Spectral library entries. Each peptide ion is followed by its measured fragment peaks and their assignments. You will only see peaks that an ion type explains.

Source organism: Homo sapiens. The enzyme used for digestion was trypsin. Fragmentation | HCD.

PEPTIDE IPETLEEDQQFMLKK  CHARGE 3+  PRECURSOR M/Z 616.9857
120.080 36 F immonium
129.102 100 y1-H2O
130.086 32 y1-NH3
147.112 60 y1
183.149 14 a2
211.143 11 b2
275.207 32 y2
310.138 14 internal-PET-H2O
328.149 35 internal-PET
340.185 11 b3
388.290 25 y3
413.237 10 a4
423.221 14 b4-H2O
441.232 23 b4
453.247 14 y7-NH3²⁺
519.330 30 y4
570.274 30 internal-PETLE
648.313 10 y10²⁺
666.399 33 y5
699.317 14 internal-PETLEE
755.380 11 y12²⁺
794.460 12 y6
868.429 13 y14²⁺
905.491 21 y7-NH3
1037.535 12 y8
1166.580 14 y9
Conf.: 99%

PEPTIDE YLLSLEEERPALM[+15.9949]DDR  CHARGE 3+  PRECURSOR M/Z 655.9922
173.128 3 internal-LS-CO
175.118 22 y1
201.123 4 internal-LS
249.159 88 a2
277.154 49 b2
290.145 36 y2
390.237 4 b3
559.765 5 y9²⁺
592.283 4 y10-CH4SO²⁺
624.283 7 y10²⁺
688.807 19 y11²⁺
713.348 11 y12-CH4SO²⁺
745.346 19 y12²⁺
756.865 27 y13-CH4SO²⁺
757.367 30 y13-CH4SO²⁺ M+1
788.865 62 y13²⁺
813.406 53 y14-CH4SO²⁺
830.419 4 b7-H2O
833.382 5 y7
836.397 6 y14-H2O²⁺
845.407 100 y14²⁺
869.952 5 y15-CH4SO²⁺
901.947 10 y15²⁺
Conf.: 99%

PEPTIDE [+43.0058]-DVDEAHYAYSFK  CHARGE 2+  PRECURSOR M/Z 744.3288
102.055 26 E immonium
110.071 28 H immonium
120.081 78 F immonium
129.102 81 y1-H2O
130.086 25 y1-NH3
136.075 80 Y immonium
147.112 74 y1
159.039 30 b1
215.102 13 internal-VD
235.108 18 internal-YA
258.108 31 b2
294.180 56 y2
372.165 15 internal-AHY
381.212 23 y3
502.176 22 b4
549.752 13 y9-NH3²⁺
558.264 39 y9²⁺
573.209 17 b5
615.310 27 y5
615.774 17 y10²⁺
616.274 23 y10²⁺ M+1
665.306 57 y11²⁺
735.310 17 parent-H2O²⁺
735.814 100 parent-NH3²⁺
778.374 60 y6
915.431 81 y7
944.368 29 b8
986.464 32 y8
1230.538 16 y10
Conf.: 90%

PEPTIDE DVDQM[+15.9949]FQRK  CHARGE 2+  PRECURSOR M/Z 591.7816
101.071 6 Q immonium
120.081 3 F immonium
129.102 8 y1-H2O
130.087 4 y1-NH3
147.112 9 y1
187.107 100 a2
215.102 29 b2
244.091 6 internal-DQ
303.212 8 y2
330.128 9 b3
395.219 3 y6-CH4SO²⁺
418.709 6 y6-NH3²⁺
427.223 9 y6²⁺
431.272 8 y3
452.736 9 y7-CH4SO²⁺
458.187 6 b4
475.725 3 y7-H2O²⁺
476.224 3 y7-NH3²⁺
484.733 25 y7²⁺
502.269 4 y8-CH4SO²⁺
534.266 9 y8²⁺
559.782 54 parent-CH4SO²⁺
578.342 13 y4
582.781 4 parent-H2O²⁺
583.269 11 parent-NH3²⁺
605.220 3 b5
661.378 13 y5-CH4SO
725.374 13 y5
789.436 5 y6-CH4SO
836.405 4 y6-NH3
853.436 9 y6
904.462 16 y7-CH4SO
951.444 5 y7-NH3
968.461 28 y7
Conf.: 99%